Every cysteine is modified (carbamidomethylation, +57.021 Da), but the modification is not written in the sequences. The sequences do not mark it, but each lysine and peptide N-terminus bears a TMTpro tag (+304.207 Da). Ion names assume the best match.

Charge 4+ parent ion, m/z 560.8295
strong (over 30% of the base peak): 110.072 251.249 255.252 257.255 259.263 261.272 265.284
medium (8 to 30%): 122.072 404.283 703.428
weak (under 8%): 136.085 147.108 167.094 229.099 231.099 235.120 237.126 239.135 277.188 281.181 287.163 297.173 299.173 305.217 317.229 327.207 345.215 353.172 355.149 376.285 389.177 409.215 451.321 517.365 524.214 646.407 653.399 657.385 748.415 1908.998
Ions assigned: y1 at 451.321, y3 at 653.399, y3²⁺ at 327.207, b1 at 404.283, b2 at 517.365, b3 at 646.407, b4 at 703.428, a1 at 376.285, immonium H at 110.072, whole tag at 305.217
Likeliest peptide: VLEGHAEKDAMK, probability 99%
Mods: only the fixed ones
Molecular formula: C80[13C]21H169N19[15N]6O28S
Theoretical neutral mass: 2239.2816 Da
Precursor error: +3.2 ppm
Matched intensity: 16%
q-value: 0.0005
From protein: Lupus La protein homolog (Ssb, G3GU92)
Residues: 304-315

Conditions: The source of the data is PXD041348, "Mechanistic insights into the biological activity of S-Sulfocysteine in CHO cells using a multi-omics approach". Organism(s): Cricetulus griseus. The sample: run type: fraction series; strain: CHO-K1 GS; material: cells; extract: tryptic peptides, high pH reversed-phase fraction; fraction: fraction 3. Proteins were subjected to digestion with trypsin. Instrument | timsTOF Pro.